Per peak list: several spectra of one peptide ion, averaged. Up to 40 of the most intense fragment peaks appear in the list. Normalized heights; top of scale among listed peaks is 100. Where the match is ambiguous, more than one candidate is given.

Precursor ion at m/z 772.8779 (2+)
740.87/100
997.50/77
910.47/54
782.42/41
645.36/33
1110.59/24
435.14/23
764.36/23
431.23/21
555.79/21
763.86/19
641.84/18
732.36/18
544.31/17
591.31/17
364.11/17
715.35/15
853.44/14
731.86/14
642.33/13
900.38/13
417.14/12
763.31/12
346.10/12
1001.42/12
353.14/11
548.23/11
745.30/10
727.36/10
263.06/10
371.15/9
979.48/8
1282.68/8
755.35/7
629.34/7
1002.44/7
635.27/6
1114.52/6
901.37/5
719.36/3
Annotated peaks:
mz,ion
431.23,y4
544.31,y5
645.36,y6
782.42,y7
853.44,y8
910.47,y9
997.50,y10
1110.59,y11
555.79,y11 2+
591.31,y12 2+
1282.68,y13
641.84,y13 2+
715.35,y14 2+
263.06,b2
364.11,b3
435.14,b4
548.23,b5
635.27,b6
763.31,b8
900.38,b9
1001.42,b10
1114.52,b11
979.48,y10-H2O
346.10,b3-H2O
371.15,b4-CH4SO
417.14,b4-H2O
745.30,b8-H2O
740.87,precursor-CH4SO 2+
763.86,precursor-H2O 2+
764.36,precursor-NH3 2+
901.37,b9 M+1
1002.44,b10 M+1
ID: DM[Oxidation]TALSGAHTIGQAR, probability 99%
Share of listed intensity explained: 89%

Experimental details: In terms of species, the sample is from Zea mays. The experiment used CID for fragmentation.